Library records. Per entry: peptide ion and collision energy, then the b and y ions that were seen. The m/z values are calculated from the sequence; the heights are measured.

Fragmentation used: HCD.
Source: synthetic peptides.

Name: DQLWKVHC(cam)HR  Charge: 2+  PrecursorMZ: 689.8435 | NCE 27
175.119/66.65 y1, 244.093/100.00 b2, 312.178/19.30 y2, 357.177/63.13 b3, 418.719/10.53 y6^2, 472.209/40.36 y3, 511.759/56.15 y7^2, 543.256/21.06 b4, 568.301/71.92 y8^2, 609.267/91.21 y4,
708.336/70.17 y5, 770.420/31.57 b6, 836.431/77.20 y6, 907.478/15.78 b7, 1022.510/50.88 y7, 1204.568/17.54 b9

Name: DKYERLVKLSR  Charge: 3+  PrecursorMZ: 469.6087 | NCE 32
175.119/4.00 y1, 244.129/4.00 b2, 252.169/2.00 y4^2, 262.151/2.00 y2, 346.672/1.00 b5^2, 375.235/7.00 y3, 407.193/1.00 b3, 436.295/6.00 y7^2, 452.748/1.00 b7^2, 500.817/18.01 y8^2,
503.330/10.00 y4, 573.338/4.00 b9^2, 582.348/100.00 y9^2, 602.398/2.00 y5, 646.396/2.00 y10^2, 715.482/2.00 y6

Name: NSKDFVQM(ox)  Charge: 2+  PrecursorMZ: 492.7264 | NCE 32
166.053/100.00 y1, 202.082/6.00 b2, 294.112/20.00 y2, 445.204/18.99 b4, 592.273/24.00 b5, 691.341/24.00 b6, 783.371/8.00 y6

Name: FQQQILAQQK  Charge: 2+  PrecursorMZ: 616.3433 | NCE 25
147.113/10.17 y1, 275.171/15.26 y2, 276.134/100.00 b2, 403.230/20.34 y3, 404.193/23.73 b3, 474.267/59.33 y4, 478.780/23.73 y8^2, 532.251/18.64 b4, 542.809/15.26 y9^2, 587.351/62.70 y5,
645.336/20.34 b5, 700.435/33.89 y6, 758.420/11.87 b6, 828.494/35.60 y7, 956.552/88.13 y8, 1085.574/3.39 b9